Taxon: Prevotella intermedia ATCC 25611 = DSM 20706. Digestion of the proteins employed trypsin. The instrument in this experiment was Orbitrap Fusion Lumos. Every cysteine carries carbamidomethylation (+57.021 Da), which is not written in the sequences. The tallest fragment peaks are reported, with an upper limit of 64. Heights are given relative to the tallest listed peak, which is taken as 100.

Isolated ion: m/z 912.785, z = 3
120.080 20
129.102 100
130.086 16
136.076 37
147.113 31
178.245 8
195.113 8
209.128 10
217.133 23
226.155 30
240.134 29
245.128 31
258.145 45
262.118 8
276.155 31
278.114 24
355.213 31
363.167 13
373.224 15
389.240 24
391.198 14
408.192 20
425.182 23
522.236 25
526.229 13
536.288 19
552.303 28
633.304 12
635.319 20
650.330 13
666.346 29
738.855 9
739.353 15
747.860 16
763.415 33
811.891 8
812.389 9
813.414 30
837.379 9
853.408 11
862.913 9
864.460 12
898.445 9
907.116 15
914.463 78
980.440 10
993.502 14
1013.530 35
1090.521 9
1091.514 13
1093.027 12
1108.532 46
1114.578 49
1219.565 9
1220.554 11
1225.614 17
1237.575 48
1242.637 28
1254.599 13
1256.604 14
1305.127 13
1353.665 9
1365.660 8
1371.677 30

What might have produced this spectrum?
KPFYNITEDEKEQTVTFNYLEK
ID confidence: 99%

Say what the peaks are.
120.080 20 imm(F)
129.102 100 y1-H2O+
130.086 16 y1-NH3+
136.076 37 imm(Y)
147.113 31 y1+
178.245 8 ?
195.113 8 ?
209.128 10 b2-NH3+
217.133 23 internal PF-CO
226.155 30 b2+
240.134 29 ?
245.128 31 internal PF
258.145 45 y2-H2O+
262.118 8 internal FN
276.155 31 y2+
278.114 24 internal YN
355.213 31 b3-H2O+
363.167 13 internal TFN
373.224 15 b3+
389.240 24 y3+
391.198 14 internal YNI
408.192 20 internal PFY
425.182 23 internal FYN
522.236 25 internal PFYN
526.229 13 internal TFNY
536.288 19 b4+
552.303 28 y4+
633.304 12 b5-NH3+
635.319 20 internal PFYNI
650.330 13 b5+
666.346 29 y5+
738.855 9 b12-H2O++
739.353 15 b12-NH3++
747.860 16 b12++
763.415 33 b6+
811.891 8 b13++
812.389 9 b13++ M+1
813.414 30 y6+
837.379 9 ?
853.408 11 b14-H2O++
862.913 9 ?
864.460 12 b7+
898.445 9 ?
907.116 15 precursor-NH3+++
914.463 78 y7+
980.440 10 ?
993.502 14 b8+
1013.530 35 y8+
1090.521 9 b9-H2O+
1091.514 13 b9-NH3+
1093.027 12 b18++
1108.532 46 b9+
1114.578 49 y9+
1219.565 9 b10-H2O+
1220.554 11 b10-NH3+
1225.614 17 y10-NH3+
1237.575 48 b10+
1242.637 28 y10+
1254.599 13 ?
1256.604 14 ?
1305.127 13 ?
1353.665 9 y11-H2O+
1365.660 8 b11+
1371.677 30 y11+